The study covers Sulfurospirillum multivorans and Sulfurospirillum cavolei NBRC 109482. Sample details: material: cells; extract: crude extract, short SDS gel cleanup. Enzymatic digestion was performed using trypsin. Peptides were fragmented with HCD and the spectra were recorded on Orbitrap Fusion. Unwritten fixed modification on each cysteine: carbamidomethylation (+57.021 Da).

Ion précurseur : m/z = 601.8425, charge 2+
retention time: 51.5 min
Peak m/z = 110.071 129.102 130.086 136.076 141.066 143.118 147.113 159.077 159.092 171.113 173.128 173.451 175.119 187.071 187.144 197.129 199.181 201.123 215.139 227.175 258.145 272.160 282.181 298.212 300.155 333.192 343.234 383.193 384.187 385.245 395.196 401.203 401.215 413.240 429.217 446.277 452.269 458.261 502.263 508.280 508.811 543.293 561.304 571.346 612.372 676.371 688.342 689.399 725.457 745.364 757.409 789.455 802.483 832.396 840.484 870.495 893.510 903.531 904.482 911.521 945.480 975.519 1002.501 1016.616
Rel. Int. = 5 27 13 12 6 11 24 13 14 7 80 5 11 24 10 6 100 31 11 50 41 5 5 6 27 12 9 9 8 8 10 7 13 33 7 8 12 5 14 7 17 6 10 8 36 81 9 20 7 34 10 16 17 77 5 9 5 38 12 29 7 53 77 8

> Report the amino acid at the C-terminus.
That is lysine (K).

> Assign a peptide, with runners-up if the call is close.
GEITIKDIWK
P(correct): 0.99

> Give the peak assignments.
y7 = 903.531; b3 = 300.155; y1-H2O = 129.102; b2 = 187.071; y1 = 147.113; y5 = 689.399; y8^2 = 508.811; y6 = 802.483; imm W = 159.092; y1-NH3 = 130.086; a2 = 159.077; y2 = 333.192; y7^2 = 452.269; y4 = 561.304; b7 = 757.409; b4-H2O = 383.193; TIK internal = 343.234; b8 = 870.495; y8 = 1016.616; y3 = 446.277; b4 = 401.203; y4-H2O = 543.293; a3 = 272.160
Probably co-isolated: SIGLSGWTPER, 2+, precursor 601.81. Ions: y1 = 175.119; b2 = 201.123; b3 = 258.145; y3 = 401.215; b5 = 458.261; y4 = 502.263; y5 = 688.342; y6 = 745.364; y7 = 832.396; y8 = 945.480; y9 = 1002.501